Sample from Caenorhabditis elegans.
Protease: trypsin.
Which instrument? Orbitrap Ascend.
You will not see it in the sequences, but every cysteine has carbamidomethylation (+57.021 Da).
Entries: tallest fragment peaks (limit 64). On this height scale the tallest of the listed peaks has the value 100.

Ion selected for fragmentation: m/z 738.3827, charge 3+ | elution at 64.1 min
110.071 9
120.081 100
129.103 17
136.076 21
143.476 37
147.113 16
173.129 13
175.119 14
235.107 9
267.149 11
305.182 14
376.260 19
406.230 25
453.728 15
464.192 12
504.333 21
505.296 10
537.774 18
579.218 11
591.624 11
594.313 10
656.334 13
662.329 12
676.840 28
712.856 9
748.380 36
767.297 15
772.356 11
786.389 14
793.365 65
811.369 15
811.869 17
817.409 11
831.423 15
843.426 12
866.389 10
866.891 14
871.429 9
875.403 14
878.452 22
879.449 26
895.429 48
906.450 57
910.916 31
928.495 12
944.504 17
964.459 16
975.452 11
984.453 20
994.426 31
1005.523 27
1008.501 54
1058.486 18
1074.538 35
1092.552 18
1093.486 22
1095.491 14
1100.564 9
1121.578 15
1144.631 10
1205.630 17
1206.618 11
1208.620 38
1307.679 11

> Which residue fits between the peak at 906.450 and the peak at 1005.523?
The separation is 99.073, consistent with valine (V) at residue mass 99.068.

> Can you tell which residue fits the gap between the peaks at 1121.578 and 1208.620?
A difference of 87.042 is observed; it matches serine (S), residue mass 87.032.

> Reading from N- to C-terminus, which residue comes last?
Lysine (K).

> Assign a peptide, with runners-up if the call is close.
GVRDYAMIVSLLM[Oxidation]NEVTSAK
ID confidence: 0.99

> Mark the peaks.
129.103 → a2
136.076 → imm Y
147.113 → y1
235.107 → int. YA
305.182 → y3
406.230 → y4
453.728 → b8 2+
505.296 → y5
537.774 → b10-H2O 2+
594.313 → b11-H2O 2+
662.329 → b6
748.380 → y7
793.365 → b7
831.423 → y8-CH4SO
878.452 → a8
895.429 → y8
906.450 → b8
944.504 → y9-CH4SO
1005.523 → b9
1008.501 → y9
1074.538 → b10-H2O
1092.552 → b10
1121.578 → y10
1205.630 → b11
1208.620 → y11
1307.679 → y12

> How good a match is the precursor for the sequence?
The theoretical m/z is 738.3817, which gives an error of +1.4 ppm.